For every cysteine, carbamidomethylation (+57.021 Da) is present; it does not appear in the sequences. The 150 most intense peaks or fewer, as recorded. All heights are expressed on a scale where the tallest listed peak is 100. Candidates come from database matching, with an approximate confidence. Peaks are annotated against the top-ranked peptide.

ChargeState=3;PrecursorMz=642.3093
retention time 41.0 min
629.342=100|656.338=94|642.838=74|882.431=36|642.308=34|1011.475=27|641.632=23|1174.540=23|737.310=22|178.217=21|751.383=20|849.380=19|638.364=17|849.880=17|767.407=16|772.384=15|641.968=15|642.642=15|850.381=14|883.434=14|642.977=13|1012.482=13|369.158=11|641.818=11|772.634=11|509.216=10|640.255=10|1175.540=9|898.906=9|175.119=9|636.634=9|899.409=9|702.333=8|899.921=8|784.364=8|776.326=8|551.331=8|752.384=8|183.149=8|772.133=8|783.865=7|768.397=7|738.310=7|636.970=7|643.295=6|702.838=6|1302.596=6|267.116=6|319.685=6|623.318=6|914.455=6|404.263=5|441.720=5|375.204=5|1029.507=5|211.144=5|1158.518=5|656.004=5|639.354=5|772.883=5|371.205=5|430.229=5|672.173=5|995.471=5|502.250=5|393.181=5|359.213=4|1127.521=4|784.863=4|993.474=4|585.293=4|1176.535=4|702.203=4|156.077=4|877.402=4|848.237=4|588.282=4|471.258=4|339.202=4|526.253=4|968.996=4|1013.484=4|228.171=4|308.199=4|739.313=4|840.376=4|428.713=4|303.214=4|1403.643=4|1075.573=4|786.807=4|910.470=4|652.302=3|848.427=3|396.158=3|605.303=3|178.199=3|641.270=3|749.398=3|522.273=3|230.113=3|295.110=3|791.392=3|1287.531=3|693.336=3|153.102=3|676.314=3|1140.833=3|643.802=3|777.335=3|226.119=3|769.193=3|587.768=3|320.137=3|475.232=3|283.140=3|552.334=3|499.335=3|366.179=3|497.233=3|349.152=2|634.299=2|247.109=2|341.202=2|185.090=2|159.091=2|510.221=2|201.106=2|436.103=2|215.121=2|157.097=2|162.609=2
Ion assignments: 175.119 [y1]; 211.144 [b2-NH3]; 228.171 [b2]; 303.214 [y2]; 319.685 [y5++]; 341.202 [b3-H2O]; 359.213 [b3]; 375.204 [y6-H2O++]; 393.181 [internal YTQ]; 396.158 [internal MYT]; 404.263 [y3]; 441.720 [y7++]; 497.233 [y8-H2O++]; 522.273 [b4]; 551.331 [y4]; 552.334 [y4 iso1]; 587.768 [y9++]; 623.318 [b5]; 636.634 [precursor-NH3+++]; 636.970 [precursor-NH3+++ iso1]; 638.364 [y5]; 642.308 [precursor+++]; 642.642 [precursor+++ iso1]; 642.977 [precursor+++ iso2]; 702.333 [y11++]; 702.838 [y11++ iso1]; 749.398 [y6-H2O]; 751.383 [b6]; 752.384 [b6 iso1]; 767.407 [y6]; 783.865 [y12++]; 784.364 [y12++ iso1]; 784.863 [y12++ iso2]; 840.376 [y13-H2O++]; 849.380 [y13++]; 849.880 [y13++ iso1]; 850.381 [y13++ iso2]; 882.431 [y7]; 883.434 [y7 iso1]; 898.906 [y14++]; 899.409 [y14++ iso1]; 914.455 [b7]; 993.474 [y8-H2O]; 1011.475 [y8]; 1012.482 [y8 iso1]; 1013.484 [y8 iso2]; 1158.518 [b9]; 1174.540 [y9]; 1175.540 [y9 iso1]; 1176.535 [y9 iso2]; 1302.596 [y10]; 1403.643 [y11]
Top candidate: KVMYTQYEDESFTKR
Est. probability: 99%
Calculated monoisotopic mass: 1923.9037 Da
Backbone bonds with an ion: 14 of 14
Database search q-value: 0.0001
Neutral mass: 1923.906 Da

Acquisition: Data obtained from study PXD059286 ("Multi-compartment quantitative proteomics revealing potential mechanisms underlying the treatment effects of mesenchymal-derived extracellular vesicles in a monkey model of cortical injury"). The sample was taken from Macaca mulatta. Recorded for this sample: material: depleted plasma; health: cortical injury of primary motor cortex; time: 14 days after injury (before second infusion). The protein sample was treated with trypsin for digestion. Fragmentation by HCD; spectra measured on Orbitrap Fusion Lumos.